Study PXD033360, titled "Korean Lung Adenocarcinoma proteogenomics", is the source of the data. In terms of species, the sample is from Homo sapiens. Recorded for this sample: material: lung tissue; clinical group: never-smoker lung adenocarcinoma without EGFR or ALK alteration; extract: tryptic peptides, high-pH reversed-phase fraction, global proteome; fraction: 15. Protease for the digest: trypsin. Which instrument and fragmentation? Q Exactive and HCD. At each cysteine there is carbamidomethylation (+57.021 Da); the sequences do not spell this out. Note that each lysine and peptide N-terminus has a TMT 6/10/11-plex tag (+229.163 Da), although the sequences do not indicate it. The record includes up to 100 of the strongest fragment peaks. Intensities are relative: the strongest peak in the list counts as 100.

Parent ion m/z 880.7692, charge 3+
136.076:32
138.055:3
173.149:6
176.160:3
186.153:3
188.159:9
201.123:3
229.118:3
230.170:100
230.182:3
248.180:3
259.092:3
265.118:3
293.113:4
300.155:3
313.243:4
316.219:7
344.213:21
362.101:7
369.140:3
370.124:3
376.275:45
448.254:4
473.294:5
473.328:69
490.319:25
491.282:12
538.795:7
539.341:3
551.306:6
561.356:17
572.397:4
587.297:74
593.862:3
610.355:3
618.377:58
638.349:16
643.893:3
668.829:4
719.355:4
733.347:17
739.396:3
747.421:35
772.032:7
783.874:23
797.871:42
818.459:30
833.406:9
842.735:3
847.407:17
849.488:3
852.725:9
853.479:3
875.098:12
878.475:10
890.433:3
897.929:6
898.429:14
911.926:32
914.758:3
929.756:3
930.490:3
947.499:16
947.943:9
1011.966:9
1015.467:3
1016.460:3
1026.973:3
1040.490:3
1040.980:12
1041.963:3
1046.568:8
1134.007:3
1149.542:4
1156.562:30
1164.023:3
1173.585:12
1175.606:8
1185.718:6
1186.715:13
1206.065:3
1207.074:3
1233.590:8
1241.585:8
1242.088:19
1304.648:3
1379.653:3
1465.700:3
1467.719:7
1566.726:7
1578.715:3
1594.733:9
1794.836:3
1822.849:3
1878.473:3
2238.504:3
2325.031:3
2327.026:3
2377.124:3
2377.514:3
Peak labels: y1 at 376.275, y2 at 490.319, y3 at 561.356, y4 at 618.377, y5 at 747.421, y6 at 818.459, y7 at 947.499, y8 at 1046.568, y9 at 1175.606, y10 at 1304.648, y11 at 1467.719, b1 at 344.213, b2 at 491.282, b3 at 638.349, b4 at 739.396, b5^2 at 448.254, b7 at 1173.585, b7^2 at 587.297, b8^2 at 668.829, b9 at 1465.700, b9^2 at 733.347, b10 at 1594.733, b10^2 at 797.871, b11^2 at 847.407, b12 at 1822.849, b12^2 at 911.926, b14^2 at 1011.966, y2-NH3 at 473.294, b5-NH3 at 878.475, b7-NH3 at 1156.562, a1 at 316.219, a3 at 610.355, prec-NH3^3 at 875.098, internal-EV-CO at 201.123, internal-EV at 229.118, internal-EE at 259.092, internal-YE-CO at 265.118, internal-YE at 293.113, internal-VEA at 300.155, imm Y at 136.076, whole tag at 230.170
ID: NFFTRYDYEEVEAEGANK
How sure: 0.99
Could also be: none found
Modifications: only the fixed ones
Calculated mass: 2639.2909 Da
Share of listed intensity explained: 67%
Bonds covered: 16 of 17
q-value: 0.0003
Stretches of unproven order: Y6-D7